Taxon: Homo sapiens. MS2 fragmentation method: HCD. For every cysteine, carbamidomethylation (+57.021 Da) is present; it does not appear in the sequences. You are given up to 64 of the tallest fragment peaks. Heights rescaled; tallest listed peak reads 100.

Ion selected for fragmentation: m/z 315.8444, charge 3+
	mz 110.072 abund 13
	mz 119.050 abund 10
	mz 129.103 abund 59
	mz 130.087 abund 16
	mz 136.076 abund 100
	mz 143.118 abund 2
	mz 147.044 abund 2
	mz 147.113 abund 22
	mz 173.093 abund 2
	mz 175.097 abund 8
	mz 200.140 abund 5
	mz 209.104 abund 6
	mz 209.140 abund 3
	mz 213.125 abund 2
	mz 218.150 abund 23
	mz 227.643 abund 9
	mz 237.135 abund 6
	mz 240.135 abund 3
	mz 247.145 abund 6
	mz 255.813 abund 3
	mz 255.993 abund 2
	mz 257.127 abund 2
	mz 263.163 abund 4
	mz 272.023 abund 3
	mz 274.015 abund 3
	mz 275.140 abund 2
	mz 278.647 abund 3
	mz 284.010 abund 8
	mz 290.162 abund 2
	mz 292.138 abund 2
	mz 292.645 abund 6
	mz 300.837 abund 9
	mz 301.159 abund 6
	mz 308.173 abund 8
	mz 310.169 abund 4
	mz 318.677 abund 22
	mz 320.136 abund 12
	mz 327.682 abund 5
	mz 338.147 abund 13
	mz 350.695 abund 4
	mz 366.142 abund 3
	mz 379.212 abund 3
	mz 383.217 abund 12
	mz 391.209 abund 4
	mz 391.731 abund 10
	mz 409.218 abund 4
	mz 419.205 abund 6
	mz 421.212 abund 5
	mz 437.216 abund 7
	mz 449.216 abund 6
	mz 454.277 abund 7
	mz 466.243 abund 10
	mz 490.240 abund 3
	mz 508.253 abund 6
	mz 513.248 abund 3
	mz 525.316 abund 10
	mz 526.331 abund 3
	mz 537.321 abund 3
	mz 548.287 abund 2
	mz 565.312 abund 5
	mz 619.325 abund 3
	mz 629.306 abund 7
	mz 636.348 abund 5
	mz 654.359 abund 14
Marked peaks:
ion	m/z
y1 +K	147.113
y2 +A	218.150
y4 +HV	454.277
y4 2+	227.643
y5 +A	525.316
y5 2+	263.163
y6 +E	654.359
y6 2+	327.682
y7 2+ +K	391.731
b3 +YKE	421.212
b5 +AH	629.306
y1-H2O	129.103
y1-NH3	130.087
y2-H2O	200.140
y6-H2O	636.348
y6-H2O 2+	318.677
y7-NH3 2+	383.217
b2-NH3	275.140
b7-H2O 2+	391.209
precursor-NH3 3+	310.169
AH internal	209.104
HV-CO internal	209.140
HV internal	237.135
AHV internal	308.173
EAH-H2O internal	320.136
EAH internal	338.147
AHVA internal	379.212
EAHV internal	437.216
KEAH internal	466.243
imm(H)	110.072
imm(Y)	136.076
Proposed peptide: YKEAHVAK (prob. 0.99)
Protein's organism: Homo sapiens